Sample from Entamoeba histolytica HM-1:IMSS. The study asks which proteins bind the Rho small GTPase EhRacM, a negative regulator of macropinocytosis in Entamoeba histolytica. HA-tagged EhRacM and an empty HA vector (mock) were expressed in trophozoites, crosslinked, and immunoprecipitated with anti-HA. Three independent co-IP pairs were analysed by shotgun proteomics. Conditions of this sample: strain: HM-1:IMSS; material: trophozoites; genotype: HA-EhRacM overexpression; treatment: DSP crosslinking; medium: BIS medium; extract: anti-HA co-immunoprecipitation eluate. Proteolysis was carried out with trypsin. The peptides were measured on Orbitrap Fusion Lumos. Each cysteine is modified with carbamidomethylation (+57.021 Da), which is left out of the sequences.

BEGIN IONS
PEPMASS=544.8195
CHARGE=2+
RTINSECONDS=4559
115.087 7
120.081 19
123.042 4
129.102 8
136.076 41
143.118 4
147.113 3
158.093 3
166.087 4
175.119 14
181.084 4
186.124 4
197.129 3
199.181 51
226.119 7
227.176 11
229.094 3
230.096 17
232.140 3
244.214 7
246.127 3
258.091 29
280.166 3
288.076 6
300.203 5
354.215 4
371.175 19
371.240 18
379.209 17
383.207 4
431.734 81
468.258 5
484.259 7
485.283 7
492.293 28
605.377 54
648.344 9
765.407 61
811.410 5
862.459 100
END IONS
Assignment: LLPCLIFGR
Reliability: 99%
Modified residues: only the fixed ones | Monoisotopic mass: 1087.6212 Da | Precursor error: +3.0 ppm | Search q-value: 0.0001 | Species: Entamoeba histolytica | Neutral mass: 1087.624 Da
Explained peaks: y7 = 862.46; y7²⁺ = 431.73; y6 = 765.41; y5 = 605.38; a2 = 199.18; int. PC = 258.09; y4 = 492.29; imm F = 120.08; int. LPC = 371.18; y3 = 379.21; int. PC-CO = 230.10; y1 = 175.12; b2 = 227.18; b4 = 484.26; y6²⁺ = 383.21; y1-NH3 = 158.09; y2 = 232.14